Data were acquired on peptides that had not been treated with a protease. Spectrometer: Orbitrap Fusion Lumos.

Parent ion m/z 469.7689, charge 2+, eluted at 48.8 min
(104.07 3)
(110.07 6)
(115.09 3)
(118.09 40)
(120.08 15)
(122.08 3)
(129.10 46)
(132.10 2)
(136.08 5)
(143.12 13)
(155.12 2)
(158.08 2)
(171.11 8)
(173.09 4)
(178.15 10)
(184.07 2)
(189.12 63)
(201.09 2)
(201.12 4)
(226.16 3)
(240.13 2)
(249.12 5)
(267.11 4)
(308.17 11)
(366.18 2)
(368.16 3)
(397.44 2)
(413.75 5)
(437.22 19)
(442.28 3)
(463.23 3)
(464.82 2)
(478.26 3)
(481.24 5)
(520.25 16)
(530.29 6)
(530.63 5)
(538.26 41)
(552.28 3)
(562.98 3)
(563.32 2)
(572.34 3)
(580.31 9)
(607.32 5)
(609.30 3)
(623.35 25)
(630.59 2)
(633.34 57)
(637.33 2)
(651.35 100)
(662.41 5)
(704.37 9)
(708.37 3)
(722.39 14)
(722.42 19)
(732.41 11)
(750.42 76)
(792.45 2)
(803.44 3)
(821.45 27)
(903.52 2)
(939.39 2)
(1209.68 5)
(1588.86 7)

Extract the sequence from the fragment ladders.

The precursor has m/z 469.7689 and charge 2+, which gives a neutral mass of 937.523 Da.

Starting from a proton (1.007), the b series reads from the N-terminus:
b2 171.11: +170.10 = a gap (could be A + V, or G + L/I, in either order)
b3 308.17: +137.06 = H
b4 437.22: +129.05 = E
b5 538.26: +101.04 = T
b6 651.35: +113.09 = L/I
b7 750.42: +99.07 = V
b8 821.45: +71.03 = A
Last b ion to MH+ minus water: 99.07 = V

These singly charged ions give only part of the sequence: {170.10}HETLVAV. Mass does not tell L from I, so L stands for either.

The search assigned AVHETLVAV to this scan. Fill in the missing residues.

AV weighs 170.106, for the gap of 170.10.
Total: 937.523 Da calculated, 937.523 Da from the precursor.

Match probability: 0.99
Assignments:
118.09: y(1) +V
189.12: y(2) +A
171.11: b(2) +AV
308.17: b(3) +H
437.22: b(4) +E
538.26: b(5) +T
651.35: b(6) +L
750.42: b(7) +V
821.45: b(8) +A
520.25: b(5)-H2O
633.34: b(6)-H2O
732.41: b(7)-H2O
803.44: b(8)-H2O
143.12: a(2)
623.35: a(6)
722.42: a(7)
267.11: int. HE
366.18: int. VHE
368.16: int. HET
481.24: int. HETL
110.07: immonium H